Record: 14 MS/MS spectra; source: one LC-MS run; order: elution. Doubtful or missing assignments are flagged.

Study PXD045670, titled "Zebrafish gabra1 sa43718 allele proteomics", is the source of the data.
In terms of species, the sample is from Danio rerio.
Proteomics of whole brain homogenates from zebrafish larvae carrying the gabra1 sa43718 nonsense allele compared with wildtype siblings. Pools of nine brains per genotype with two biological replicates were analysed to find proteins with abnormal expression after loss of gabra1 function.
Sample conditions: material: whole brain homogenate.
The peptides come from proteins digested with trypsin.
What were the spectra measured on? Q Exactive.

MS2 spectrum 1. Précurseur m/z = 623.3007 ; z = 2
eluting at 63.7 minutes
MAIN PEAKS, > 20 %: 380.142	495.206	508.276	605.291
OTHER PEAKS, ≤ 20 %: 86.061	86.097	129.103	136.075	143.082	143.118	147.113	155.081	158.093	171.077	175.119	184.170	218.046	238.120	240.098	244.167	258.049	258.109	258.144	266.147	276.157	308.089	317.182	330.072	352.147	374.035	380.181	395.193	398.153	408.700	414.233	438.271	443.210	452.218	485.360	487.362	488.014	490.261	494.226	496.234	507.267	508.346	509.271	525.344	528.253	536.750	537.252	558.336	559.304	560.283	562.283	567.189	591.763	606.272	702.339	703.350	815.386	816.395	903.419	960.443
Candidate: none found

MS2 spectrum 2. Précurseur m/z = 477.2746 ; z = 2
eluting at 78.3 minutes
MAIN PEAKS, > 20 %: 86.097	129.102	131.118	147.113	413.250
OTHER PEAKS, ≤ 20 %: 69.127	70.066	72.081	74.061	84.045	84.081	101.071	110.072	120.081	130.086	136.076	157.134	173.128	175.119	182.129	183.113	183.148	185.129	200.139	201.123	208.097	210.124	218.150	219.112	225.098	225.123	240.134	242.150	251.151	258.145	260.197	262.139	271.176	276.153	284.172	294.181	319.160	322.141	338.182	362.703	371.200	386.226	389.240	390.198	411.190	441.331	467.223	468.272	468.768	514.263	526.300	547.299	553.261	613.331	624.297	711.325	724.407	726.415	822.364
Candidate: QVISHLEK (prob. 99%)
Assignments: 72.081 (Imm-V) | 84.045 (Imm-E-H2O) | 84.081 (Imm-K-NH3) | 86.097 (Imm-L/I) | 101.071 (a1) | 110.072 (Imm-H) | 129.102 (y1-H2O) | 130.086 (y1-NH3) | 147.113 (y1) | 173.128 (internal-IS-CO) | 183.113 (internal-IS-H2O) | 200.139 (a2) | 201.123 (internal-IS) | 210.124 (b2-H2O) | 225.098 (internal-SH) | 251.151 (internal-HL) | 258.145 (y2-H2O) | 276.153 (y2) | 338.182 (internal-ISH) | 389.240 (y3) | 413.250 (y7++) | 467.223 (internal-SHLE) | 468.272 (prec-H2O++) | 526.300 (y4) | 547.299 (b5-H2O) | 613.331 (y5) | 726.415 (y6)

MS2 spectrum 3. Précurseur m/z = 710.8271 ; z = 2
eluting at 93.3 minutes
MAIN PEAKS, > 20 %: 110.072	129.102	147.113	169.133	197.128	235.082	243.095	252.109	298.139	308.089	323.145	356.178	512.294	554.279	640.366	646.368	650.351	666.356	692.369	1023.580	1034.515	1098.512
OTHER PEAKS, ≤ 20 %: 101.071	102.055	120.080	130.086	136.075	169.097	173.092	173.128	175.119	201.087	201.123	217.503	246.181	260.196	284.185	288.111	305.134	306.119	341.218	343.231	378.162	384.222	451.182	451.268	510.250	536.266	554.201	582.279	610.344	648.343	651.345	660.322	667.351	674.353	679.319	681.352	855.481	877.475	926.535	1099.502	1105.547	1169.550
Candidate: NHAPSDLYQM[+15.9949]TK (prob. 90%)
Assignments: 101.071 (Imm-Q) | 110.072 (Imm-H) | 129.102 (y1-H2O) | 130.086 (y1-NH3) | 136.075 (Imm-Y) | 147.113 (y1) | 235.082 (b2-NH3) | 252.109 (b2) | 305.134 (b3-H2O) | 306.119 (b3-NH3) | 323.145 (b3) | 1034.515 (y9-CH4SO) | 1098.512 (y9) | 1105.547 (y10-CH4SO) | 1169.550 (y10)

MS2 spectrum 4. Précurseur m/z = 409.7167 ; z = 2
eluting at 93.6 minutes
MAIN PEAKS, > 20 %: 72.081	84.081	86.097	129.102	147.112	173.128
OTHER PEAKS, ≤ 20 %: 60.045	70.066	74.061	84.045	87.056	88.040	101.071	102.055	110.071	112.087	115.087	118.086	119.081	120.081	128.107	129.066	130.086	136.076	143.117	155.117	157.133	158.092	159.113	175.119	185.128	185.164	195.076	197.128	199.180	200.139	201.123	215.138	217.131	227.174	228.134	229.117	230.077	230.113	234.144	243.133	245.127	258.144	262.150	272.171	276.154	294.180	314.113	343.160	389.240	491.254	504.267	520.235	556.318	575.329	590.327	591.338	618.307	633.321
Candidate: SLNDLEK (prob. 99%)
Assignments: 60.045 (a1) | 84.045 (Imm-E-H2O) | 84.081 (Imm-K-NH3) | 86.097 (Imm-L/I) | 87.056 (Imm-N) | 88.040 (Imm-D) | 102.055 (Imm-E) | 129.102 (y1-H2O) | 130.086 (y1-NH3) | 147.112 (y1) | 173.128 (a2) | 200.139 (internal-LN-CO) | 201.123 (b2) | 215.138 (internal-LE-CO) | 228.134 (internal-LN) | 229.117 (internal-DL) | 230.077 (internal-ND) | 243.133 (internal-LE) | 258.144 (y2-H2O) | 276.154 (y2) | 343.160 (internal-LND) | 389.240 (y3) | 504.267 (y4) | 618.307 (y5)

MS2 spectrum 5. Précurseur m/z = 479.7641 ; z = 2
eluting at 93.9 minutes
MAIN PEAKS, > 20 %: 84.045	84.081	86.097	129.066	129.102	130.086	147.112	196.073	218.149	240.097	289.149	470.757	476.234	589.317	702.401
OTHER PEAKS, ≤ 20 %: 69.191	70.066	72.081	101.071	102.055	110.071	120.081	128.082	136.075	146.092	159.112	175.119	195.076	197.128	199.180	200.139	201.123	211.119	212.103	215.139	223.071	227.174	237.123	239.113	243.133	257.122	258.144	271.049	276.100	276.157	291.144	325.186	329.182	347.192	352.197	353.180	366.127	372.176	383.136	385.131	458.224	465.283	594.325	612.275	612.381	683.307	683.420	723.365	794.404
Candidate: QQLIEEAK (prob. 98%)
Assignments: 84.045 (Imm-E-H2O) | 84.081 (Imm-K-NH3) | 86.097 (Imm-L/I) | 101.071 (a1) | 102.055 (Imm-E) | 129.102 (y1-H2O) | 130.086 (y1-NH3) | 147.112 (y1) | 199.180 (internal-LI-CO) | 200.139 (y2-H2O) | 201.123 (y2-NH3) | 215.139 (internal-IE-CO) | 218.149 (y2) | 227.174 (internal-LI) | 239.113 (b2-H2O) | 240.097 (b2-NH3) | 243.133 (internal-IE) | 257.122 (b2) | 329.182 (y3-H2O) | 347.192 (y3) | 352.197 (b3-H2O) | 353.180 (b3-NH3) | 372.176 (internal-IEE) | 458.224 (y4-H2O) | 465.283 (b4-H2O) | 470.757 (prec-H2O++) | 476.234 (y4) | 589.317 (y5) | 594.325 (b5-H2O) | 702.401 (y6) | 723.365 (b6-H2O) | 794.404 (b7-H2O)

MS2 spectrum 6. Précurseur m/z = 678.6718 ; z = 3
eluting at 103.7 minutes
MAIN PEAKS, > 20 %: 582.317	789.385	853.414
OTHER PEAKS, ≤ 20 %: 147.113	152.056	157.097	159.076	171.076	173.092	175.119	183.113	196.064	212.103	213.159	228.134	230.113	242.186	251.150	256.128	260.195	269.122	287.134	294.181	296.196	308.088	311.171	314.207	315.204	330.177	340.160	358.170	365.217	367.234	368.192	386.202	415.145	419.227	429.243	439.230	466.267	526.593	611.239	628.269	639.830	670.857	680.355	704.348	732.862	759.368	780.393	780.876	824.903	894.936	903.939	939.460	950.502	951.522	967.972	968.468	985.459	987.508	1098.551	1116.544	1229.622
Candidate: VGASAIFNLEGALGIDDDEK (prob. 30%)
Assignments: 147.113 (y1) | 157.097 (b2) | 228.134 (b3) | 368.192 (b5-H2O) | 386.202 (b5) | 759.368 (y14-H2O++) | 824.903 (y15++) | 894.936 (y17-H2O++) | 903.939 (y17++) | 939.460 (y18++) | 967.972 (y19++) | 968.468 (y19++ 13C)

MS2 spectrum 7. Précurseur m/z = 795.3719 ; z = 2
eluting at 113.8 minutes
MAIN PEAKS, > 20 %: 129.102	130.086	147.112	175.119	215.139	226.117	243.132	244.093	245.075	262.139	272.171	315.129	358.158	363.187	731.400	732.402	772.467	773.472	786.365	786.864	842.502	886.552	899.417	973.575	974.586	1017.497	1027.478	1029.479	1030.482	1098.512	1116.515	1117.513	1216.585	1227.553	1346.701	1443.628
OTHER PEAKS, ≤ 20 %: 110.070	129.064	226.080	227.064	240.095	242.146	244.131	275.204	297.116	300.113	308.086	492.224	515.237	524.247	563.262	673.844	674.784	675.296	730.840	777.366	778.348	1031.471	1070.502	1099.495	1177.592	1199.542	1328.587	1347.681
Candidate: ENALDRAEQAETDK (prob. 99%)
Assignments: 129.102 (y1-H2O) | 130.086 (y1-NH3) | 147.112 (y1) | 226.080 (b2-H2O) | 227.064 (b2-NH3) | 244.093 (b2) | 244.131 (y2-H2O) | 262.139 (y2) | 297.116 (b3-H2O) | 315.129 (b3) | 363.187 (y3) | 492.224 (y4) | 524.247 (y9++) | 563.262 (y5) | 730.840 (y13++) | 786.365 (prec-H2O++) | 786.864 (prec-NH3++) | 899.417 (b8) | 1027.478 (b9) | 1029.479 (y9-H2O) | 1030.482 (y9-NH3) | 1098.512 (b10) | 1227.553 (b11) | 1328.587 (b12) | 1443.628 (b13)

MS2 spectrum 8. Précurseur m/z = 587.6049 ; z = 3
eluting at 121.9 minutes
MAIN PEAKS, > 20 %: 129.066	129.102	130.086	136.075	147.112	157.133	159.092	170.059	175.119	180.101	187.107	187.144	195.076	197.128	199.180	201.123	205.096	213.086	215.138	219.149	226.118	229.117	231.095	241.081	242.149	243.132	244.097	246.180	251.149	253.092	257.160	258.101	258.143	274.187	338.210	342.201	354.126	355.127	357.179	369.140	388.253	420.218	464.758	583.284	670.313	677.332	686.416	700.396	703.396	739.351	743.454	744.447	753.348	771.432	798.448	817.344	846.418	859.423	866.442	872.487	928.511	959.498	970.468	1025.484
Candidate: EEQYDHLEEAEIQK (prob. 90%)
Assignments: 129.102 (y1-H2O) | 130.086 (y1-NH3) | 136.075 (Imm-Y) | 147.112 (y1) | 231.095 (a2) | 241.081 (b2-H2O) | 257.160 (y2-H2O) | 258.143 (y2-NH3) | 369.140 (b3-H2O) | 388.253 (y3) | 846.418 (y7) | 959.498 (y8)

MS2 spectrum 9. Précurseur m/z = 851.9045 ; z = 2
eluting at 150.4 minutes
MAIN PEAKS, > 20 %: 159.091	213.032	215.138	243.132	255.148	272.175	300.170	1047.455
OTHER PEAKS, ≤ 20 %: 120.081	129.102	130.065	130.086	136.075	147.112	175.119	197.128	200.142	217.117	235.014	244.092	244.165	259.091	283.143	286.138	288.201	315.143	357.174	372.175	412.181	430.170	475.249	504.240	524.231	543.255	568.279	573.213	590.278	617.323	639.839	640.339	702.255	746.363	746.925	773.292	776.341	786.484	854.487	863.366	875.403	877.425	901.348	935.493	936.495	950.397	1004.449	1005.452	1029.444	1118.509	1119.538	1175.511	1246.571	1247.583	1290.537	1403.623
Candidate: WLLDGAPSSGEDEAQK (prob. 90%)
Assignments: 129.102 (y1-H2O) | 130.086 (y1-NH3) | 147.112 (y1) | 159.091 (Imm-W) | 244.092 (internal-DGA) | 272.175 (a2) | 286.138 (internal-LDG) | 300.170 (b2) | 357.174 (internal-LDGA) | 475.249 (y4) | 524.231 (y10++) | 573.213 (internal-PSSGED) | 590.278 (y5) | 776.341 (y7) | 863.366 (y8) | 950.397 (y9) | 1029.444 (y10-H2O) | 1047.455 (y10) | 1175.511 (y12) | 1290.537 (y13) | 1403.623 (y14)

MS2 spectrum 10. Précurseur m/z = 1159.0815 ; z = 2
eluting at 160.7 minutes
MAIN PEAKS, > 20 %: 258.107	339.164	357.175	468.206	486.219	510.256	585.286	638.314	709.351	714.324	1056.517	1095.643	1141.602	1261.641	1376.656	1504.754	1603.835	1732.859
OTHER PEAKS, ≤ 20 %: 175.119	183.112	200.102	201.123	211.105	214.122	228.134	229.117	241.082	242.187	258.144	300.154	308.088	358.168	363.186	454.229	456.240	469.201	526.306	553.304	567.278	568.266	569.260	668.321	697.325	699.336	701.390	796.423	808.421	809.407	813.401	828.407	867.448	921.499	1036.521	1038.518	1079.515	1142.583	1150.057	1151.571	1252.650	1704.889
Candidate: EVQEVEVKDPNELVAQFSEK (prob. 99%)
Assignments: 200.102 (internal-AQ) | 201.123 (a2) | 211.105 (b2-H2O) | 228.134 (internal-VQ) | 229.117 (b2) | 258.107 (internal-QE) | 258.144 (y2-H2O) | 339.164 (b3-H2O) | 357.175 (b3) | 363.186 (y3) | 454.229 (internal-PNEL) | 456.240 (internal-VQEV) | 468.206 (b4-H2O) | 486.219 (b4) | 510.256 (y4) | 567.278 (b5-H2O) | 568.266 (b5-NH3) | 585.286 (b5) | 638.314 (y5) | 709.351 (y6) | 714.324 (b6) | 808.421 (y7) | 813.401 (b7) | 921.499 (y8) | 1036.521 (y18-NH3++) | 1038.518 (b9-H2O) | 1056.517 (b9) | 1150.057 (prec-H2O++) | 1261.641 (y11) | 1376.656 (y12) | 1504.754 (y13) | 1603.835 (y14) | 1732.859 (y15)

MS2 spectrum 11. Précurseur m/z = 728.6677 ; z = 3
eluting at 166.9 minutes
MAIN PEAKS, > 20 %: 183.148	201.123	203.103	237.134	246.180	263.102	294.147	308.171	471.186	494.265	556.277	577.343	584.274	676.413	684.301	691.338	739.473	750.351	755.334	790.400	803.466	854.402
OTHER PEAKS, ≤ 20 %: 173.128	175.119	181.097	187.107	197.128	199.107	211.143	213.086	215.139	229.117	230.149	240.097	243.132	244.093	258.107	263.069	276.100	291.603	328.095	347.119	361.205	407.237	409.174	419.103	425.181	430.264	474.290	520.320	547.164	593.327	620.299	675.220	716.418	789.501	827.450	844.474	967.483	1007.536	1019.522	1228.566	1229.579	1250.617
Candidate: EC[+57.0215]M[+15.9949]QQQLNEYQELLDVK (prob. 90%)
Assignments: 246.180 (y2) | 361.205 (y3) | 419.103 (b3-H2O) | 474.290 (y4) | 547.164 (b4-H2O) | 675.220 (b5-H2O) | 716.418 (y6) | 827.450 (y7-NH3) | 844.474 (y7) | 1007.536 (y8) | 1250.617 (y10)
Probable second peptide in the scan: EPFDIVAFQDM[+15.9949]K, 2+, precursor 728.34. Ions: 294.147 (y2) | 409.174 (y3) | 684.301 (y5) | 755.334 (y6) | 854.402 (y7) | 967.483 (y8) | 1229.579 (y10)

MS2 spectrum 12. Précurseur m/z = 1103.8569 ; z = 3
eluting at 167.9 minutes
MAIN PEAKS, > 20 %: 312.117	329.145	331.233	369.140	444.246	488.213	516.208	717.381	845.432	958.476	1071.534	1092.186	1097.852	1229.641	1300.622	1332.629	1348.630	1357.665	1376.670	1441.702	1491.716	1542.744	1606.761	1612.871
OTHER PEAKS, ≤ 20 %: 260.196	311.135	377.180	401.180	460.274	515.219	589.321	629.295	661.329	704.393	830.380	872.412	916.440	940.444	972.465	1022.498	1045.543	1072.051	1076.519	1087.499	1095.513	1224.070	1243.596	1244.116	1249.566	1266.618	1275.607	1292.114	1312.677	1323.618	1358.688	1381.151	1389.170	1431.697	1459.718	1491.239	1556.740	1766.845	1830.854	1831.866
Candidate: QAEGFLNSQEYVLSHTEM[+15.9949]PSSLQGAEEAIK (prob. 99%)
Assignments: 260.196 (y2) | 311.135 (b3-H2O) | 312.117 (b3-NH3) | 329.145 (b3) | 331.233 (y3) | 369.140 (b4-NH3) | 460.274 (y4) | 515.219 (b5-H2O) | 516.208 (b5-NH3) | 589.321 (y5) | 629.295 (b6-NH3) | 717.381 (y7) | 830.380 (b8-NH3) | 845.432 (y8) | 872.412 (y16++) | 972.465 (y18++) | 1045.543 (y10) | 1097.852 (prec-H2O+++) | 1224.070 (b22-H2O++) | 1229.641 (y12) | 1249.566 (b11-H2O) | 1266.618 (y23-H2O++) | 1275.607 (y23++) | 1300.622 (y24-CH4SO++) | 1312.677 (y13-CH4SO) | 1323.618 (y24-H2O++) | 1332.629 (y24++) | 1348.630 (b12-H2O) | 1358.688 (y13-H2O) | 1376.670 (y13) | 1389.170 (y25++) | 1491.239 (y27++) | 1606.761 (y15) | 1766.845 (y17-CH4SO) | 1830.854 (y17) | 1831.866 (y17 13C)

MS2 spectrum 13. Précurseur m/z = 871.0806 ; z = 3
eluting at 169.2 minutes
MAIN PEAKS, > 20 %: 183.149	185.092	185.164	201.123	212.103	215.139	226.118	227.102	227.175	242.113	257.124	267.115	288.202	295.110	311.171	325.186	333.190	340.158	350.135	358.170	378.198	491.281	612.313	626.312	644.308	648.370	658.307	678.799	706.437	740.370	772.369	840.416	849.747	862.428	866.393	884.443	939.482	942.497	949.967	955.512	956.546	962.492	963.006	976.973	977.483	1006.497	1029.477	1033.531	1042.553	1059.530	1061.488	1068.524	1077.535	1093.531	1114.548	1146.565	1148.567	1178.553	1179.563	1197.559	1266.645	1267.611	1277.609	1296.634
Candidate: M[+15.9949]FVIDRIDGDHVELDSFDISGSK (prob. 90%)
Assignments: 267.115 (a2) | 295.110 (b2) | 350.135 (internal-DSF) | 378.198 (y4) | 491.281 (y5) | 658.307 (b11++) | 772.369 (b13++) | 840.416 (y8) | 849.747 (prec-CH4SO+++) | 1006.497 (b8) | 1068.524 (y10) | 1114.548 (b10-CH4SO) | 1178.553 (b10) | 1179.563 (y11-H2O) | 1197.559 (y11) | 1296.634 (y12)

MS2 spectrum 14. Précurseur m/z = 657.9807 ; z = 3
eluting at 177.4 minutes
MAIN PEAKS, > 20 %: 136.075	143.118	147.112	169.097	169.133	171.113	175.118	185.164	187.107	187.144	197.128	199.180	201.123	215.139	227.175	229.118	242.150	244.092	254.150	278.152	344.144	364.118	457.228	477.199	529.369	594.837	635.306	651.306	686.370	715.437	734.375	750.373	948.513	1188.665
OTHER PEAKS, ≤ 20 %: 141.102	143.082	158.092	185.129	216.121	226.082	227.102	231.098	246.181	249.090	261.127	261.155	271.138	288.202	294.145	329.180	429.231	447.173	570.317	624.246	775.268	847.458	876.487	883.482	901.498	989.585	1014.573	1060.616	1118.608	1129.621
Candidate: M[+15.9949]TDIM[+15.9949]TEGITIVEDIMK (prob. 99%)
Assignments: 147.112 (y1) | 249.090 (b2) | 261.127 (y2-NH3) | 278.152 (y2) | 344.144 (internal-VED) | 364.118 (b3) | 457.228 (internal-IVED) | 477.199 (b4) | 635.306 (y5) | 734.375 (y6) | 847.458 (y7) | 948.513 (y8) | 1118.608 (y10)
Probable second peptide in the scan: AAQIELLHALAGIAAENNLGEGILVK, 4+, precursor 657.88. Ions: 143.082 (b2) | 246.181 (y2) | 271.138 (b3) | 529.369 (y5) | 715.437 (y7) | 876.487 (b8) | 1060.616 (b10) | 1188.665 (b12)